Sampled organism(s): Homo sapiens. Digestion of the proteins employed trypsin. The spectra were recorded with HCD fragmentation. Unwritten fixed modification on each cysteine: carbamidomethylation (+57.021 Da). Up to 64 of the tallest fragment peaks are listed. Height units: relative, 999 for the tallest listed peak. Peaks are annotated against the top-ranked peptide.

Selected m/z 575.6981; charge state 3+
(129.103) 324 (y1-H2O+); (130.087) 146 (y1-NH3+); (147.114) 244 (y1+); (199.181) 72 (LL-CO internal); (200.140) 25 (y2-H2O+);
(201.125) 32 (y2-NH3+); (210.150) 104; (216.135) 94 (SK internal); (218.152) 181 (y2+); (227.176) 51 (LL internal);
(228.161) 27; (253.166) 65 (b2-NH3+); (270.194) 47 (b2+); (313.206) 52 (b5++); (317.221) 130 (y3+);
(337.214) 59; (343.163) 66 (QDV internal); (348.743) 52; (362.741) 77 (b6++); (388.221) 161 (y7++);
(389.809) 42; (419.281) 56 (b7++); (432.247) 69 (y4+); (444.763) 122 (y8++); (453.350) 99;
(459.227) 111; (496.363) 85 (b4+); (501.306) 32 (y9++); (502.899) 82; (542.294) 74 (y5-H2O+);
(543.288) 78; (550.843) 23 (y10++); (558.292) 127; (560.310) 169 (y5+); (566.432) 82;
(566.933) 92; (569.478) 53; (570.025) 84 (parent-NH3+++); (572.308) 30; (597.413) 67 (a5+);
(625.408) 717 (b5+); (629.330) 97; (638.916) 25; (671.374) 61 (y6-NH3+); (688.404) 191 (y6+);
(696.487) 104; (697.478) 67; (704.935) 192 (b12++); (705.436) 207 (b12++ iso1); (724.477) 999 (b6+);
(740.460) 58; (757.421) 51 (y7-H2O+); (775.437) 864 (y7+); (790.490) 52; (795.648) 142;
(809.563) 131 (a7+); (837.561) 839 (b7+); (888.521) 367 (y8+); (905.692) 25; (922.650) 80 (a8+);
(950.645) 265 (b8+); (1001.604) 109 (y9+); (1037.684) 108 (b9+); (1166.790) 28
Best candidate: LRLLEVLISKQDVAK
Probability: 0.99
Also possible: none
Precursor error: +9.5 ppm; Bond coverage: 12 of 14; Protein's organism: Homo sapiens; Observed mass: 1724.072 Da; Order not fixed by the main ion series: L1-R2